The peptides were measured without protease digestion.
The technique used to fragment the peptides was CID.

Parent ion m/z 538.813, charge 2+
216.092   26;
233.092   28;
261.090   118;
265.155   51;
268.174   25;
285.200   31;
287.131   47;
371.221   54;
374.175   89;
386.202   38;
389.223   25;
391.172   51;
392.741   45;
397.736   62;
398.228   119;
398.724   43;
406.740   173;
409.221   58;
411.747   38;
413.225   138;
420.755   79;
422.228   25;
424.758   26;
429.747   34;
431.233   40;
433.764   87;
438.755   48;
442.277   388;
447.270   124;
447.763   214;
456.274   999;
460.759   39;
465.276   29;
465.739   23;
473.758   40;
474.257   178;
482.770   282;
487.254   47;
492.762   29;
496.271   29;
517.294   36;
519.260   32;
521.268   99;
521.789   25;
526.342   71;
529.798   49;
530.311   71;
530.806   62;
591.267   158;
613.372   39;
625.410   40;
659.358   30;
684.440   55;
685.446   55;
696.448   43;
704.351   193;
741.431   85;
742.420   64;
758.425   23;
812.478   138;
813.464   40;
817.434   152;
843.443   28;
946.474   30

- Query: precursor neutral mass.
  Mass (neutral) 1075.611 Da, computed as (m/z − 1.00728) × 2.

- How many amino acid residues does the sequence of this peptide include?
  It contains 10 residues.

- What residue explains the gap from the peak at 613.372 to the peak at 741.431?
  The interval measures 128.059 and matches glutamine (Q), residue mass 128.059.

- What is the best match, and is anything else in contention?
  KRAGISQAVF
Probability correct: 99%

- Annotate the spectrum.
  {"y2+": 265.16, "b2-NH3+": 268.17, "b2+": 285.20, "b7++": 371.22, "int. GISQ": 386.20, "b8-H2O++": 397.74, "b8-NH3++": 398.23, "b8++": 406.74, "b9-H2O++": 447.27, "b9-NH3++": 447.76, "b9++": 456.27, "b5+": 526.34, "precursor-NH3++": 530.31, "b6+": 613.37, "y7-NH3+": 704.35, "b7+": 741.43, "b8+": 812.48}

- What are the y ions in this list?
  y2.

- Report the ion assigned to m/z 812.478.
  Assignment for m/z 812.478: b8+, i.e. the first 8 residues (KRAGISQA), charge 1+.